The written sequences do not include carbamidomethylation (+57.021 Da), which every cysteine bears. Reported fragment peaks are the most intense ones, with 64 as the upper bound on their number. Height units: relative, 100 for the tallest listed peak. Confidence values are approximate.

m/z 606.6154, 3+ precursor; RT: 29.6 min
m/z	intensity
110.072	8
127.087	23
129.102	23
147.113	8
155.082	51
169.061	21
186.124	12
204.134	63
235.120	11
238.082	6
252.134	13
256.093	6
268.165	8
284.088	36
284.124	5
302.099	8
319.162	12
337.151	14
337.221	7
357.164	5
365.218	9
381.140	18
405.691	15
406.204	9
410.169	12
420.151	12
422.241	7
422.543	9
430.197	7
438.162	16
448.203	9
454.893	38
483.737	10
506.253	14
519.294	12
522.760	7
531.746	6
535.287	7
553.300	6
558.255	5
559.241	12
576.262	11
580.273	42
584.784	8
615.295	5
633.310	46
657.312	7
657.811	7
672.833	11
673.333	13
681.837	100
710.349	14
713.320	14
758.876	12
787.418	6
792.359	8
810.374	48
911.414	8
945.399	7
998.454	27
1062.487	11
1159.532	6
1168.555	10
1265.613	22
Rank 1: EGDPGPPGLSTPHQEDGK (confidence 99%)
Mods: none | Elemental formula: C76H116N22O30 | Precursor error: +0.9 ppm | Share of listed intensity explained: 76% | Bonds covered: 14 of 17 | Source protein: Tumor necrosis factor receptor superfamily member 3 (LTBR, P36941) | Order taken from the database: E1-D3, G8-L9
Marked peaks: y1 at 147.113, y2 at 204.134, y3 at 319.162, y4 at 448.203, y5 at 576.262, y6 at 713.320, y6^2 at 357.164, y7 at 810.374, y7^2 at 405.691, y8 at 911.414, y9 at 998.454, y11 at 1168.555, y11^2 at 584.784, y12 at 1265.613, y12^2 at 633.310, y13^2 at 681.837, y14^2 at 710.349, y15^2 at 758.876, y15^3 at 506.253, b3 at 302.099, y1-18 at 129.102, y2-18 at 186.124, y4-18 at 430.197, y5-18 at 558.255, y5-17 at 559.241, y7-18 at 792.359, y13-18^2 at 672.833, b2-18 at 169.061, b3-18 at 284.088, b4-18 at 381.140, b5-18 at 438.162, int(PG-28) at 127.087, int(PG) at 155.082, int(PH) at 235.120, int(PGP) at 252.134, int(PGL) at 268.165, int(PPGL) at 365.218, int(PGPPGL) at 519.294, int(PPGLST) at 553.300, imm. H at 110.072, y13-18^2 M+1 at 673.333

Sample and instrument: The biological source of the sample is Homo sapiens. Dissociation method: HCD.